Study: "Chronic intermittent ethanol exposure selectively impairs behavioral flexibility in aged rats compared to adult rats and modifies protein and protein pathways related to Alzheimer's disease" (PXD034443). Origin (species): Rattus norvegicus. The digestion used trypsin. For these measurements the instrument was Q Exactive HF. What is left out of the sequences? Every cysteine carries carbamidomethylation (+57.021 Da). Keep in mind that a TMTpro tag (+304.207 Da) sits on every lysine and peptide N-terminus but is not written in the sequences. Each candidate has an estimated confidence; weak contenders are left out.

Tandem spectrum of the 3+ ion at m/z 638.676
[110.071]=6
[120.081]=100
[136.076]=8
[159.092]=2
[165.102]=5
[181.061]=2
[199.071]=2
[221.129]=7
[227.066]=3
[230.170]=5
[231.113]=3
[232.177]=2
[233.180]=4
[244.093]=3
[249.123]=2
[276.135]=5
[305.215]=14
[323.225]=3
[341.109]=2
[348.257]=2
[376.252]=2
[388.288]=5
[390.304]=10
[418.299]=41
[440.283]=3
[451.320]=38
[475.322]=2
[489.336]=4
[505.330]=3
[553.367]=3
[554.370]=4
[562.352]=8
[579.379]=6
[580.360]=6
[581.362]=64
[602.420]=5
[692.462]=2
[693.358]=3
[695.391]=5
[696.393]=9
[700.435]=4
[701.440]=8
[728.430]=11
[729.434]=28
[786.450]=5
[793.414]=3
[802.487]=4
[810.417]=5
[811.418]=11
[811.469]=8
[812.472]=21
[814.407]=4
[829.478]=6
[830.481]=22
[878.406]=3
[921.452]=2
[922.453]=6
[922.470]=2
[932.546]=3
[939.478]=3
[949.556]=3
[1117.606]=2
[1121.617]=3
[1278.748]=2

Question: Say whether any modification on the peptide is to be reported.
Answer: No reportable modification.

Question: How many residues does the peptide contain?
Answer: The peptide has 10 residues.

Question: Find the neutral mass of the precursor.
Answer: 1913.006 Da = 3 × (m/z − 1.00728).

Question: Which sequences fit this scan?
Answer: LYFTFQDDEK - 99%

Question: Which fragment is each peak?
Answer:
- immonium F, 120.081
- immonium Y, 136.076
- int(FT-CO), 221.129
- int(FT-H2O), 231.113
- int(QD), 244.093
- int(FT), 249.123
- int(FQ), 276.135
- tag ion, 305.215
- a1, 390.304
- b1, 418.299
- y1, 451.320
- a2, 553.367
- y2-H2O, 562.352
- y2, 580.360
- b2, 581.362
- y3, 695.391
- a3, 700.435
- b3, 728.430
- y4, 810.417
- b4-H2O, 811.469
- b4, 829.478
- y5-NH3, 921.452

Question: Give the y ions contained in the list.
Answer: y1, y2, y3 and y4.

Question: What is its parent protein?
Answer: 3-phosphoinositide-dependent protein kinase 1 (Pdpk1, O55173), residues 148 to 157.

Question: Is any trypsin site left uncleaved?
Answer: The peptide contains none.